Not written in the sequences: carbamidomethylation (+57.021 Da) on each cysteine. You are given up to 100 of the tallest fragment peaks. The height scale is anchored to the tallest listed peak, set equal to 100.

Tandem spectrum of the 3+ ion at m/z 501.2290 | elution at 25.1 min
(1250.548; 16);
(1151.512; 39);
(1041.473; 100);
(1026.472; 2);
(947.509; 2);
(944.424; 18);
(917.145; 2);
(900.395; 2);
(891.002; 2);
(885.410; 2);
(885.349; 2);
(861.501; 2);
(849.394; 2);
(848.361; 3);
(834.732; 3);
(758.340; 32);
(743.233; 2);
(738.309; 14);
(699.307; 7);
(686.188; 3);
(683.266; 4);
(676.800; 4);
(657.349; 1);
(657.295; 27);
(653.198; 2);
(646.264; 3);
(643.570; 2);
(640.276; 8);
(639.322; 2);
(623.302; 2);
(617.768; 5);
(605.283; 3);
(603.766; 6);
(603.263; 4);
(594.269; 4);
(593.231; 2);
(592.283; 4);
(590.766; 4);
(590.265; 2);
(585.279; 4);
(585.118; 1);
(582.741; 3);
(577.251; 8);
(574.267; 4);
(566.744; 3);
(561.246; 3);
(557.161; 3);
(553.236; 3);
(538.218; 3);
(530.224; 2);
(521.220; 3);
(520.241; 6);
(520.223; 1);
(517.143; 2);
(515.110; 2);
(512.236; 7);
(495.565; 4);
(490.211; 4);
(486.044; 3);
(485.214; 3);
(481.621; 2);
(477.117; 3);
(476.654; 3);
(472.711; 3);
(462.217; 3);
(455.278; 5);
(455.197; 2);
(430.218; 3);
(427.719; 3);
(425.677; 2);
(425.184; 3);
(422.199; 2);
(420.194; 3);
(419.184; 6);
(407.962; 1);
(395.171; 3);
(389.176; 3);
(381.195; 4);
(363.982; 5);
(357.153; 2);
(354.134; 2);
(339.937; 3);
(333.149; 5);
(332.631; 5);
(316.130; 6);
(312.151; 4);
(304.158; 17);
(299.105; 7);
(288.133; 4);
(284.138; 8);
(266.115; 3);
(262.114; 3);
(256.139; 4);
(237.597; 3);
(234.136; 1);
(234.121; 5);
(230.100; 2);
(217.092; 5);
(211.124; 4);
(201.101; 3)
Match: NFAQPWTHTDER
Match probability: 99%
Molecular formula: C66H92N20O21 | Calculated mass: 1500.6746 Da | Precursor mass error: -6.3 ppm | Share of listed intensity explained: 53% | Bond coverage: 9 of 11 | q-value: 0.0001 | Protein match: TonB-dependent receptor (CCNA_03023, A0A0H3CAJ6) | Residues: 283-294 | Organism: Caulobacter vibrioides | Neutral mass: 1500.665 Da | Order taken from the database: N1-F2, E11-R12
Interpreted peaks: a2 = 234.121, b2 = 262.114, int PW = 284.138, int WT = 288.133, y2 = 304.158, b3-NH3 = 316.130, y3 = 419.184, y7 2+ = 472.711, prec-NH3 3+ = 495.565, y8-H2O 2+ = 512.236, y4 = 520.241, y9 2+ = 585.279, b10-H2O 2+ = 590.766, y5-NH3 = 640.276, y5 = 657.295, y6 = 758.340, y7 = 944.424, y8 = 1041.473, y9-H2O = 1151.512

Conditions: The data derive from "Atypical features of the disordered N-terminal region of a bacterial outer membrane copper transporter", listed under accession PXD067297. The specimen is from Caulobacter vibrioides NA1000. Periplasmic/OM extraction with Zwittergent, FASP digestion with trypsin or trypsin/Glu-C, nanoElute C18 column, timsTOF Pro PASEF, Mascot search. Sample conditions: strain: NA1000; medium: PYE. Proteolysis was carried out with trypsin. Data acquired on timsTOF Pro.